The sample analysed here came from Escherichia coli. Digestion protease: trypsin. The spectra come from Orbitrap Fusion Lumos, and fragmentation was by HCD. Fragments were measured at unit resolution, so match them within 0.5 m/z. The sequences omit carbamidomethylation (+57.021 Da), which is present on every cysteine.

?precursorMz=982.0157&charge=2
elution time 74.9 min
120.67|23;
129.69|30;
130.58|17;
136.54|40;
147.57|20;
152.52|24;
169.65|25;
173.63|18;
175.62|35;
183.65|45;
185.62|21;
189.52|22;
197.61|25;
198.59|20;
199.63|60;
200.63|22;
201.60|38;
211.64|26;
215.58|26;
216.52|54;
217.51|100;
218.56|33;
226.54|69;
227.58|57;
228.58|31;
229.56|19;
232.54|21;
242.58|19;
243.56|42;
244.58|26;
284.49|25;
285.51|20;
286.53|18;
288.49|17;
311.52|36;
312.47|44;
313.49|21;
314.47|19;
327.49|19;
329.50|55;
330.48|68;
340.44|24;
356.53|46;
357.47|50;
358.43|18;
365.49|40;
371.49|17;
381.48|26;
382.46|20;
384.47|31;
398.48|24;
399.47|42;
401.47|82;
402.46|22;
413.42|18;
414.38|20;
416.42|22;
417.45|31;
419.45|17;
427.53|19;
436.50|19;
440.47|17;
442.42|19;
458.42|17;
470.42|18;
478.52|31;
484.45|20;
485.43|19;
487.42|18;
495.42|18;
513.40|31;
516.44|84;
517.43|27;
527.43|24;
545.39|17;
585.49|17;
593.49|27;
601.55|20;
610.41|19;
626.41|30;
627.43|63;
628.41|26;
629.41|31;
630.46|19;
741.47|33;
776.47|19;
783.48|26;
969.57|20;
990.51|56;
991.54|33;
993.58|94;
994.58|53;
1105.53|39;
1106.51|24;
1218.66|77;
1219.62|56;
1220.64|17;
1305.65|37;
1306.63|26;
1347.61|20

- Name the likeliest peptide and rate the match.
  SELSQLSPQPLW(+3.99)DIFAK, 90%

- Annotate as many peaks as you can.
  - 147.57: y1
- 217.51: b2
- 312.47: b3-H2O
- 330.48: b3
- 365.49: y3
- 399.47: b4-H2O
- 417.45: b4
- 478.52: y4
- 527.43: b5-H2O
- 545.39: b5
- 593.49: y5
- 783.48: y6
- 993.58: y8
- 994.58: y8 isotope
- 1218.66: y10
- 1219.62: y10 isotope
- 1305.65: y11
- 1306.63: y11 isotope